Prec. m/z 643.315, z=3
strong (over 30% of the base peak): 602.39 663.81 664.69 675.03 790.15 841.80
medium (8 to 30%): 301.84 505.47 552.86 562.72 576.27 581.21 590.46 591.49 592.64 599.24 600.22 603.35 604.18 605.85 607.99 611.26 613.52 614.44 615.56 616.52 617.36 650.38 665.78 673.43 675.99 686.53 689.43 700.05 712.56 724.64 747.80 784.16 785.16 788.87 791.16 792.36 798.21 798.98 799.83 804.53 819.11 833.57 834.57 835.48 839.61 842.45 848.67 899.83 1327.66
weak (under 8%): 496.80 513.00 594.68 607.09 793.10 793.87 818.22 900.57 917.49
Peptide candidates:
#1 VFSFVGSRDEMAPASTAR [secure]
Elemental formula: C83H130N24O27S | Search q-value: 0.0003 | Neutral mass: 1926.923 Da | Residues the ladder does not order: V1-S3, G6-E10, S15-R18
Peaks accounted for: {"602.39": "y6", "841.80": "y16^2+ or b16^2+", "675.03": "y13^2+", "663.81": "b12^2+", "603.35": "y6 13C", "724.64": "y14^2+", "562.72": "b10^2+", "301.84": "y6^2+", "673.43": "y7", "798.21": "y15^2+", "712.56": "b13^2+", "747.80": "b14^2+", "804.53": "y8", "505.47": "y5"}

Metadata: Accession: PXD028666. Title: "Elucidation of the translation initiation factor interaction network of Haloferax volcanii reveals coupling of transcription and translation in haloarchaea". Species: Haloferax volcanii. Conditions of this sample: material: cytoplasmic extract, nickel affinity eluate; extract: His6-tag co-affinity isolation, tryptic digest. Enzyme used for proteolysis: trypsin. Fragmentation: CID; instrument: LTQ Orbitrap Velos. MS2 resolution: low (0.5 m/z tolerance).